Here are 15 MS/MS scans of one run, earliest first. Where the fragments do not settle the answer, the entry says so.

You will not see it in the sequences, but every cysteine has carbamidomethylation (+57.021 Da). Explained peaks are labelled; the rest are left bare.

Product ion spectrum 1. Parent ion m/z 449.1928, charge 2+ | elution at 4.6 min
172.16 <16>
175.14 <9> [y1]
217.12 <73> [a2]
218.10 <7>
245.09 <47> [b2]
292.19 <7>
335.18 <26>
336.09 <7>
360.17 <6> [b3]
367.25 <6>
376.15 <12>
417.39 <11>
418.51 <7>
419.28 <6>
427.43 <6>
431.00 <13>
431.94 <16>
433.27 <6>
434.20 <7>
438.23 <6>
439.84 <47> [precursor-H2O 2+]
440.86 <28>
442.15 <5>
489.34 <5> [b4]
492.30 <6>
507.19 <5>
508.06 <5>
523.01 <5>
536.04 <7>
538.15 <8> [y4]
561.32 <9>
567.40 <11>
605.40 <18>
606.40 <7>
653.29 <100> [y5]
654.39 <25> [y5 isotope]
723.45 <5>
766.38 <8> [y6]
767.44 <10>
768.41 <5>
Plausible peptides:
1. MIDESM[Oxidation]R	95%
Intensity explained: 54%; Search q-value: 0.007; Organism: Trypanosoma brucei; Order not fixed by the main ion series: S5-M6

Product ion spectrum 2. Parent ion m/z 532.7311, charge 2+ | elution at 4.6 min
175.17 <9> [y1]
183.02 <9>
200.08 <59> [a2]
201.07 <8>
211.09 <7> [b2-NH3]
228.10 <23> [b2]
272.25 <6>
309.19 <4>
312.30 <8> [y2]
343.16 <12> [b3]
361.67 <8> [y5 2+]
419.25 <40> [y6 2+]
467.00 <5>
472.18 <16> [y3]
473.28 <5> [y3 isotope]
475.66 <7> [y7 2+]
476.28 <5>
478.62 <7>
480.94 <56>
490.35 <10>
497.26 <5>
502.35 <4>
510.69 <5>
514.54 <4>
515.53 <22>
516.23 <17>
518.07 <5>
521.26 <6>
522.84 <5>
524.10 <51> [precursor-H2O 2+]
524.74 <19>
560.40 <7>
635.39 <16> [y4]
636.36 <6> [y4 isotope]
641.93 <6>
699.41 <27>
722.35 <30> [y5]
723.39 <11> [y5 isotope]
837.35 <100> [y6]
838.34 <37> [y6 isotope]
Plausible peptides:
1. NIDSYCHR	99%
Intensity explained: 65%; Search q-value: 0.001; Organism: Trypanosoma brucei; Order not fixed by the main ion series: none

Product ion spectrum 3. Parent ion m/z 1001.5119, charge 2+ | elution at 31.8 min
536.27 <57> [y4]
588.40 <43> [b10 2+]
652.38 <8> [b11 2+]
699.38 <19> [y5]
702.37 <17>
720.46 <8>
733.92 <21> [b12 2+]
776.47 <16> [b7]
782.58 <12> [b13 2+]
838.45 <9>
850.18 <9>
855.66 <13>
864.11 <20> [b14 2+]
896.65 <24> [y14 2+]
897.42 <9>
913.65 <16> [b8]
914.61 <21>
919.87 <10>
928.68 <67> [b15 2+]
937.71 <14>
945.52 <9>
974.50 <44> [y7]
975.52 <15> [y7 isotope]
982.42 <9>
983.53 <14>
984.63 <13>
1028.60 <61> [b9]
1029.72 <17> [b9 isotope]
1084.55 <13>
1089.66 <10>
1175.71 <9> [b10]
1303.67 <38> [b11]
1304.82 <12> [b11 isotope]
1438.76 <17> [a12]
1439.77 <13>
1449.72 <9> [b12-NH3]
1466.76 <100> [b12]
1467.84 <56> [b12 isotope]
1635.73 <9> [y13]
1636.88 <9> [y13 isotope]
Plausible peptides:
1. LPRPQALHDFQYPYEK	99%
Intensity explained: 79%; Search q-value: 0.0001; Organism: Trypanosoma brucei; Order not fixed by the main ion series: L1-P2, P4-L7

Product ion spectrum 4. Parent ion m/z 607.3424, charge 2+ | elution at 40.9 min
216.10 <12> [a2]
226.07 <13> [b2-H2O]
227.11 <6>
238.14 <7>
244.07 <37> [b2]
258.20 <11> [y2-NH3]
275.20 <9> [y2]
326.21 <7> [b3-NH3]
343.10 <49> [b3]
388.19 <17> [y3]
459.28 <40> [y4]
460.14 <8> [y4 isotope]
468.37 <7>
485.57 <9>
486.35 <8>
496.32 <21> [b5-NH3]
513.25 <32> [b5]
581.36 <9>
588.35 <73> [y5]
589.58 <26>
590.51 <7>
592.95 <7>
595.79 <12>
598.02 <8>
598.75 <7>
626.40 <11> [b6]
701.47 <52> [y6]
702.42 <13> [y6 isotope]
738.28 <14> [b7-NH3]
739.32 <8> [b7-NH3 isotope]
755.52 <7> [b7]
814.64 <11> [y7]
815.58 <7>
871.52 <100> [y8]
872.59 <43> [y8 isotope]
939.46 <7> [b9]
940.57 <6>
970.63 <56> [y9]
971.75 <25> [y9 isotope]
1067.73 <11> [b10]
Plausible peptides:
1. NEVGLLEAIQK	99%
Intensity explained: 85%; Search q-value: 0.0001; Organism: Trypanosoma brucei; Order not fixed by the main ion series: N1-E2

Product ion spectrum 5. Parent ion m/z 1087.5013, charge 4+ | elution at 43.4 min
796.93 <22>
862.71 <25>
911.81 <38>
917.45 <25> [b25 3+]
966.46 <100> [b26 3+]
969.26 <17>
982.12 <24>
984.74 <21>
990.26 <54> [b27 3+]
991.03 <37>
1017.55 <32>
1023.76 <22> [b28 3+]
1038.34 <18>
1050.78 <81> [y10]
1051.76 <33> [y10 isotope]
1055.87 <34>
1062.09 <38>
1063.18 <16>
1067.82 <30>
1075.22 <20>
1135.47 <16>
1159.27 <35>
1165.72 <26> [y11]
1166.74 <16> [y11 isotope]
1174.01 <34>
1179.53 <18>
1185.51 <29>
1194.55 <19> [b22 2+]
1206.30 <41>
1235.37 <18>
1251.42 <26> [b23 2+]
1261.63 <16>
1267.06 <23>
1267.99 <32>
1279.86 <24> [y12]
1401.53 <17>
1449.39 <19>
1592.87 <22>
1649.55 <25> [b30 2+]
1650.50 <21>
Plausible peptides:
1. MGTPTHTPNELANRHEGETLEANTM[Oxidation]FATNDPSAFVSDTVK	55%
2. M[Oxidation]GTPTHTPNELANRHEGETLEANTMFATNDPSAFVSDTVK	35%
The fragments leave the site open.
Organism: Trypanosoma brucei

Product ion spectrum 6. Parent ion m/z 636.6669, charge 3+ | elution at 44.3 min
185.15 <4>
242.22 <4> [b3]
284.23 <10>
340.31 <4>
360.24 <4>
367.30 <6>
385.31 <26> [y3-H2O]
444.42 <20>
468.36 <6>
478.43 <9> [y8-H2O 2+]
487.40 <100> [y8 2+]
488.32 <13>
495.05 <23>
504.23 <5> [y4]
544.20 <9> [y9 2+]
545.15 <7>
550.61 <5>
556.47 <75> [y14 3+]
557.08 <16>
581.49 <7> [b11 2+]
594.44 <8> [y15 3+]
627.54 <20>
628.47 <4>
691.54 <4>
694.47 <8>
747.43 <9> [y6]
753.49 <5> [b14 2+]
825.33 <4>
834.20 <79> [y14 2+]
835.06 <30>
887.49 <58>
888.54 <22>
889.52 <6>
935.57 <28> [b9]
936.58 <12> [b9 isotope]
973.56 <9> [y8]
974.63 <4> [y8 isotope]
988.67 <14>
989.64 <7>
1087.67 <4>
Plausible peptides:
1. AGLPEKPEIPEGWTIDR	90%
Intensity explained: 57%; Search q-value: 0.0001; Organism: Trypanosoma brucei; Order not fixed by the main ion series: A1-G2, P4-E8, P10-E11, G12-W13, I15-R17

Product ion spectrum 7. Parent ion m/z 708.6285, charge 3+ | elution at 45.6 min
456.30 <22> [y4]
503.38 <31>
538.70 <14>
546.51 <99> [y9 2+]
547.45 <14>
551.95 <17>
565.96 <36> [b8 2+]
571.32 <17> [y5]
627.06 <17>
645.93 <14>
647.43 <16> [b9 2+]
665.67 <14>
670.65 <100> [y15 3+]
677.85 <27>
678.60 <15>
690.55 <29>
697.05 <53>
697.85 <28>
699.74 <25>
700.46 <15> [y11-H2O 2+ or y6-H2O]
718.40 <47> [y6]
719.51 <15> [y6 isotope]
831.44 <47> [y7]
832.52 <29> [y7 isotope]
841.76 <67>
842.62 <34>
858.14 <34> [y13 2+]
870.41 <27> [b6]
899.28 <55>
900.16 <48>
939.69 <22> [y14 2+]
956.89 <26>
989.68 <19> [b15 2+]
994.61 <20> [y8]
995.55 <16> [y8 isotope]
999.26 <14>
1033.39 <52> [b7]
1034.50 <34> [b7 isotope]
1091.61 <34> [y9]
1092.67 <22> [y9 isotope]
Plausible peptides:
1. DMYHCYYPYLFDHGDK	99%
Intensity explained: 57%; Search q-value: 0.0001; Organism: Trypanosoma brucei; Order not fixed by the main ion series: H4-Y6, H13-D15

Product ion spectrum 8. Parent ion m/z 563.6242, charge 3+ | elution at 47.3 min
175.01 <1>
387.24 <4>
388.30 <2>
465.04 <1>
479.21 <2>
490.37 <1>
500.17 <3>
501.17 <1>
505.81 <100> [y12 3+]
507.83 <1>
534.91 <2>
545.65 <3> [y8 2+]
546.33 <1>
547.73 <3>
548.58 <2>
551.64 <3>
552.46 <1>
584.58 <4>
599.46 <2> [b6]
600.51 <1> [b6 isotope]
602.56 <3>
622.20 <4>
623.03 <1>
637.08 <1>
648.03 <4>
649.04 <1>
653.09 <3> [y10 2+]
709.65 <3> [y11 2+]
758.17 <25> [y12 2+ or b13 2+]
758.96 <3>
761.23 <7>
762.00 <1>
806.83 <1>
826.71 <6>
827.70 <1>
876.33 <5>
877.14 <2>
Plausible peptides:
1. SSPLTIGHMYWLQR	99%
Intensity explained: 65%; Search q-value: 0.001; Organism: Trypanosoma brucei; Order not fixed by the main ion series: T5-I6, G7-R14

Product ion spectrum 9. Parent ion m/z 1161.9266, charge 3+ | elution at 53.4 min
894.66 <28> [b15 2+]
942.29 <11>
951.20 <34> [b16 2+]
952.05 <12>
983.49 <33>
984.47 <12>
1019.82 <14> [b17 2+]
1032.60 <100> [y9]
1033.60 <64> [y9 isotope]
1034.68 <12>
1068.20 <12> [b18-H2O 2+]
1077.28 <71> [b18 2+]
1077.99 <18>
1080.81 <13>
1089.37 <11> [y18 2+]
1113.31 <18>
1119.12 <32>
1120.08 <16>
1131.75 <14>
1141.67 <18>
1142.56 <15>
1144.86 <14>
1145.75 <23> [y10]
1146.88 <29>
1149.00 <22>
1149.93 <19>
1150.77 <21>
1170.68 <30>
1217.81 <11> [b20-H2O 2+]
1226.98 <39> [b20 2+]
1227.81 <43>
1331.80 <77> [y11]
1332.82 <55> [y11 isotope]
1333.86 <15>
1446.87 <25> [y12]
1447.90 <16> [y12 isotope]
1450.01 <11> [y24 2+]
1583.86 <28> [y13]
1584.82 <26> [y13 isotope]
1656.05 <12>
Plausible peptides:
1. LIEETSHMNDHRNPLIHDWLPSIGYQVLR	90%
Intensity explained: 60%; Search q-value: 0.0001; Organism: Trypanosoma brucei; Order not fixed by the main ion series: L1-T5, S6-H11, R12-L15, P21-R29

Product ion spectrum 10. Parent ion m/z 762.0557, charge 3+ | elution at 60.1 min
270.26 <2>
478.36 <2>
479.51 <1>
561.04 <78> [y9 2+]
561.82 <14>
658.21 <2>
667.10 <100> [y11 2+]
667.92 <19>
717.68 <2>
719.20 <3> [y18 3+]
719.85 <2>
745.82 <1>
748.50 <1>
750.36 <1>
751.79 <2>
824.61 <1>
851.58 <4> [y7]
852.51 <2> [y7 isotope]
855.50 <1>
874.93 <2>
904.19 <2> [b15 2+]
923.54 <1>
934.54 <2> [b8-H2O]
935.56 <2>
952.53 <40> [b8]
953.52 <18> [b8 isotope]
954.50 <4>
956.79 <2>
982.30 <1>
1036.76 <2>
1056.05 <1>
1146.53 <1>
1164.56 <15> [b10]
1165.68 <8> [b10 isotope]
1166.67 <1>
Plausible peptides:
1. ERYGAFIDPDLRPFEGVFR	90%
Intensity explained: 80%; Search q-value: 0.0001; Organism: Trypanosoma brucei; Order not fixed by the main ion series: R2-D8, P9-D10, L11-R12, P13-E15, G16-R19

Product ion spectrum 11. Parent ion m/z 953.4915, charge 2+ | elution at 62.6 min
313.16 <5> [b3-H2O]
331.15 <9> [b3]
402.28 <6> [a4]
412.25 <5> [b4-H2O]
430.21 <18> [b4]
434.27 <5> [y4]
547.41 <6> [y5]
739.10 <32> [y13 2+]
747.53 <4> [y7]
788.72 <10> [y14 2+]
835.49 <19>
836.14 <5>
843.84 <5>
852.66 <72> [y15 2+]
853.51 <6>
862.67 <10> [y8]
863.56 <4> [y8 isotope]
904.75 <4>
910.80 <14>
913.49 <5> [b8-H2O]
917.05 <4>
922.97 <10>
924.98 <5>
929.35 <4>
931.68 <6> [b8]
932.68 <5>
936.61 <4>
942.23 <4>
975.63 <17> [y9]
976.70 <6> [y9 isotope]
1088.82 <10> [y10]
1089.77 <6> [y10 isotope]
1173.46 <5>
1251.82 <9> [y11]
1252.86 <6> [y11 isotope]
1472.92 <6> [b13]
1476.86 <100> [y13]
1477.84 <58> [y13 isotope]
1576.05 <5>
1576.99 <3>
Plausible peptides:
1. TTQVPQYILDAEIMAGR	99%
Intensity explained: 80%; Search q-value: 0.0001; Organism: Trypanosoma brucei; Order not fixed by the main ion series: P5-Q6, A11-E12, M14-R17

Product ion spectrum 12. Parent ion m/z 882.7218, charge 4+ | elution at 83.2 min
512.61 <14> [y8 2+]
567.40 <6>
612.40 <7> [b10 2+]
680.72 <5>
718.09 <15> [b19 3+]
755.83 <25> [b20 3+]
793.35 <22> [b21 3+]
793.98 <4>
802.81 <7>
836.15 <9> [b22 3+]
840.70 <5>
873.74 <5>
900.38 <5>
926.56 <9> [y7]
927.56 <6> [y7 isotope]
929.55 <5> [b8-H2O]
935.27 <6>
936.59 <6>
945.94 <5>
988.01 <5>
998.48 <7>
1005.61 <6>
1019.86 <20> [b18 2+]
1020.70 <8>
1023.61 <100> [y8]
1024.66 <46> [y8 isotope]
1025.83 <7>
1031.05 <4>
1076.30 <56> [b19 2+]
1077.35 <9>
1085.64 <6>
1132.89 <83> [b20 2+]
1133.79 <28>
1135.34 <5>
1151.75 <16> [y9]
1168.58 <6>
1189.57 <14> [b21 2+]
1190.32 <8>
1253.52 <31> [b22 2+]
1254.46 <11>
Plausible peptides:
1. SLDAQRFEYLPEVHIPAALLLQPSLWTYTR	90%
Intensity explained: 74%; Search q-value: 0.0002; Organism: Trypanosoma brucei; Order not fixed by the main ion series: S1-L10, P11-A18, S24-R30

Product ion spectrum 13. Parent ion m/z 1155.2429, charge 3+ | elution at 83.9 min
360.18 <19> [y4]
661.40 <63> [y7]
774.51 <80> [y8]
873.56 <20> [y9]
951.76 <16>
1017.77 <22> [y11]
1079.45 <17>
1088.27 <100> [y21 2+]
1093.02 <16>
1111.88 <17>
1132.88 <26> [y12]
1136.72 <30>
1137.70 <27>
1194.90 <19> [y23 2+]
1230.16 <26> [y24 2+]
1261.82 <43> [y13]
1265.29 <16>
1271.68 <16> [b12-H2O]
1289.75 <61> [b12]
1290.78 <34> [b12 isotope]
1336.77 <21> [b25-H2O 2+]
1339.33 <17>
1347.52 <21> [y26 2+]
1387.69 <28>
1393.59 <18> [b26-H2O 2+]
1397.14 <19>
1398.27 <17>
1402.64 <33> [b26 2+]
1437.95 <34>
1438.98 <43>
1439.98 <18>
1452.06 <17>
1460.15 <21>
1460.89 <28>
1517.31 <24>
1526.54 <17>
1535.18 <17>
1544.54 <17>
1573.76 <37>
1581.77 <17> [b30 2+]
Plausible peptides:
1. TIPQEAMSFANVSQENLQTLEDGSVISTLGAGR	90%
Intensity explained: 56%; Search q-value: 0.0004; Organism: Trypanosoma brucei; Order not fixed by the main ion series: T1-M7, S8-F9, N11-V12, S13-L20, G23-S24, S27-L29, A31-R33

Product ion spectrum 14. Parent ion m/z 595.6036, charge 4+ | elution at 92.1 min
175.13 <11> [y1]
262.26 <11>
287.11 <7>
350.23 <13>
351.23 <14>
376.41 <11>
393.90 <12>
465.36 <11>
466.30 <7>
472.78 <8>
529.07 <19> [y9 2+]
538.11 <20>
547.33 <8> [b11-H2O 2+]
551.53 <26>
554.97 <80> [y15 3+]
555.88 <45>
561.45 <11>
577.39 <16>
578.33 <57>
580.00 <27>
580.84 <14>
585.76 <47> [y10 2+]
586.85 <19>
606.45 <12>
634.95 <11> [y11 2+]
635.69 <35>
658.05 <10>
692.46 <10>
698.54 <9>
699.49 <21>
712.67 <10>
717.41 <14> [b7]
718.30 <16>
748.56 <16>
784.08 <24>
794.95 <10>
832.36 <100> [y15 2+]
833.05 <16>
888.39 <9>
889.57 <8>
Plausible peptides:
1. TASQSELPALLVILTSLPELKR	90%
Intensity explained: 35%; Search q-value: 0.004; Organism: Trypanosoma brucei; Order not fixed by the main ion series: T1-L7, P8-L11, L14-K21

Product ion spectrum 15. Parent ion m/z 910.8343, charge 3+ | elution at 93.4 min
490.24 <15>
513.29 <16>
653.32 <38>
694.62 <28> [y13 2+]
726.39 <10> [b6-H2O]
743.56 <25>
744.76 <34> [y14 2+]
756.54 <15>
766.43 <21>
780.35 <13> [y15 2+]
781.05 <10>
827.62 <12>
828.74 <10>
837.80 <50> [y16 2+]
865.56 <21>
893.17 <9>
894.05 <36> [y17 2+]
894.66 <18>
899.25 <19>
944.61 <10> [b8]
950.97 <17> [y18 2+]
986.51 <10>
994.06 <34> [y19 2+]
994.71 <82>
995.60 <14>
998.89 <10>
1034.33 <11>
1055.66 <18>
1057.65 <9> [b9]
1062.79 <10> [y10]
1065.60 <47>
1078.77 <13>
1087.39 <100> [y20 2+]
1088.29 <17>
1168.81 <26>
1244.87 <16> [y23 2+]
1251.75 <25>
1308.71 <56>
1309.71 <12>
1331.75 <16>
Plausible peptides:
1. EIDSLWSLLNATPLDSPVHGILALR	90%
Intensity explained: 38%; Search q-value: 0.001; Organism: Trypanosoma brucei; Order not fixed by the main ion series: E1-I2, D3-L5, P13-D15, S16-R25

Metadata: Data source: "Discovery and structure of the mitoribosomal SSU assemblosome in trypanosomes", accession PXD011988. Derived from Trypanosoma brucei brucei TREU927. Sample details: strain: TREU927; material: affinity-purified mitoribosomal small subunit assembly intermediate. Protein cleavage by trypsin. Instrument for these spectra: LTQ Orbitrap Elite. Fragments were measured at unit resolution, so match them within 0.5 m/z.